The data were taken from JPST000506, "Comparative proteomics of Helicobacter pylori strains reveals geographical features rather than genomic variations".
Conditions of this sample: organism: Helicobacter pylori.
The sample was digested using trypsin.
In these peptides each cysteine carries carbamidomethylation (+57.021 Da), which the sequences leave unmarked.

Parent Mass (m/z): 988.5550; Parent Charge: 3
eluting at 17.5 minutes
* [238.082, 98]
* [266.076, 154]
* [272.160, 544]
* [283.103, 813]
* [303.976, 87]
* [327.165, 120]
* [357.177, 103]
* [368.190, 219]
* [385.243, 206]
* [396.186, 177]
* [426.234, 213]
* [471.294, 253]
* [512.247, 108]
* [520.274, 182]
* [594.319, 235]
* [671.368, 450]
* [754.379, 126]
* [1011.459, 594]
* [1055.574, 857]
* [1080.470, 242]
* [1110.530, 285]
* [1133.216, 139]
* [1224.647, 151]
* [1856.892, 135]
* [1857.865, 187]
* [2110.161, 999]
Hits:
- SALILENLPTQNALEILM[Oxidation]ALKPQELGK: tentative
What each peak is: 272.160 b3; 327.165 internal PTQ; 357.177 internal LEN; 385.243 b4; 426.234 internal NLPT; 512.247 internal PTQNA; 671.368 y6; 1055.574 y19^2; 1224.647 y22-H2O^2; 2110.161 y19